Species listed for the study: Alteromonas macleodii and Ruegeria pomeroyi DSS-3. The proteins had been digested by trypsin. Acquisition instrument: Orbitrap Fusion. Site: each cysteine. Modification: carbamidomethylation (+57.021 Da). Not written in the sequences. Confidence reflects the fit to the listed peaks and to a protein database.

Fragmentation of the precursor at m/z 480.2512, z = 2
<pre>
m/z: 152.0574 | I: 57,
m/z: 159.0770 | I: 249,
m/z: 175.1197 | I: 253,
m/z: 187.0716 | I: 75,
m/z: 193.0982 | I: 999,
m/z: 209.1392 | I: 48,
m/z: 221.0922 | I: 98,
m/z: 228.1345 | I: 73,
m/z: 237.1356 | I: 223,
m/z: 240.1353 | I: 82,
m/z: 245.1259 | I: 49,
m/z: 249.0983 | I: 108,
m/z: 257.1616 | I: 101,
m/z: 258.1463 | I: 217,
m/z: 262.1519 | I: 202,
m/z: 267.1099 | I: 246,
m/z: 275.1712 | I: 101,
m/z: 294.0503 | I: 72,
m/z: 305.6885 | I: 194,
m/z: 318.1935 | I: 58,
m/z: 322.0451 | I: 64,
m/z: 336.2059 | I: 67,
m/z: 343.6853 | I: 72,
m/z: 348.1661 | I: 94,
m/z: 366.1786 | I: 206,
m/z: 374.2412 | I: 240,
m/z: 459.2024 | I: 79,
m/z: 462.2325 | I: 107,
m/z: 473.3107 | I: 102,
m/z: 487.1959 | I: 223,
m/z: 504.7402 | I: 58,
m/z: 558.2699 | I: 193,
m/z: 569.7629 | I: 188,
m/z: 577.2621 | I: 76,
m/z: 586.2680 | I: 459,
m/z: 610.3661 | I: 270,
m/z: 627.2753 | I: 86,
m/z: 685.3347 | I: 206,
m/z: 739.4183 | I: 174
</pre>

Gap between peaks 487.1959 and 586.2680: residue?
The separation is 99.0721, consistent with valine (V) at residue mass 99.0684.

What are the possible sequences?
GYEHVVQK [near certain]

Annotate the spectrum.
ion	m/z
a2	193.0982
internal HV-CO	209.1392
b2	221.0922
internal VQ	228.1345
internal HV	237.1356
internal EH-H2O	249.0983
y2-H2O	257.1616
y2-NH3	258.1463
internal EH	267.1099
y2	275.1712
y5^2	305.6885
internal HVV	336.2059
internal EHV-H2O	348.1661
internal EHV	366.1786
y3	374.2412
a4	459.2024
y4	473.3107
b4	487.1959
a5	558.2699
b5	586.2680
y5	610.3661
b6	685.3347
y6	739.4183

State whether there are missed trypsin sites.
No missed cleavages.